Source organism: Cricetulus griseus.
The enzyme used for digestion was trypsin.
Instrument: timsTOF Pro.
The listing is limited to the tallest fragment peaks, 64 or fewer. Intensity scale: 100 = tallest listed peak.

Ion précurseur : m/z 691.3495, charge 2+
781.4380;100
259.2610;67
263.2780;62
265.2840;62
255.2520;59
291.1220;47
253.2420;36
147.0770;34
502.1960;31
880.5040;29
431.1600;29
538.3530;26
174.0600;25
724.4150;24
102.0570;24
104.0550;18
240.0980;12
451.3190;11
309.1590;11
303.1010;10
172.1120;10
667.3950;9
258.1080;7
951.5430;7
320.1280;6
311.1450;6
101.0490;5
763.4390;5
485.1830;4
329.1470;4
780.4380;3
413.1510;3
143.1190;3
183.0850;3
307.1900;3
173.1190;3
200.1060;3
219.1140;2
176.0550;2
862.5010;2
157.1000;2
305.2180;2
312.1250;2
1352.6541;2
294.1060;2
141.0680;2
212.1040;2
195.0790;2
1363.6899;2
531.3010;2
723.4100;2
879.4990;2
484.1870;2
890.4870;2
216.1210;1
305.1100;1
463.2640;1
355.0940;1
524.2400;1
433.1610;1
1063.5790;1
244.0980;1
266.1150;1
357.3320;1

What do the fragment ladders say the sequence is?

The 2+ precursor at m/z 691.3495 corresponds to a neutral mass of 1380.684 Da.

With water plus a proton (19.018) as the starting point, the y ladder from the C-terminus reads:
y1 451.3190: +432.3012 = K(+304.21)
y2 538.3530: +87.0340 = S
y3 667.3950: +129.0420 = E
y4 724.4150: +57.0200 = G
y5 781.4380: +57.0230 = G
y6 880.5040: +99.0660 = V
y7 951.5430: +71.0390 = A
Delta (MH+ - last y): 430.15 = a gap of unknown composition

Here is the b series, read from the N-terminus and starting from a proton (1.007):
b1 174.0600: +173.0527 = M with the terminal +42.01
b2 303.1010: +129.0410 = E
b3 431.1600: +128.0590 = Q
b4 502.1960: +71.0360 = A

The sequence assigned to this spectrum is [Acetyl]-MEQAVGGESK[TMTpro], and its computed mass is 1380.688 Da.

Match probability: 99%
Interpreted peaks:
- M immonium, 104.0550
- b1, 174.0600
- b2, 303.1010
- int. EQA, 329.1470
- b3-18, 413.1510
- b3, 431.1600
- y1, 451.3190
- b4-18, 484.1870
- b4, 502.1960
- y8-18^2+, 531.3010
- y2, 538.3530
- y3, 667.3950
- y4, 724.4150
- y5, 781.4380
- y6-18, 862.5010
- y6, 880.5040
- y7, 951.5430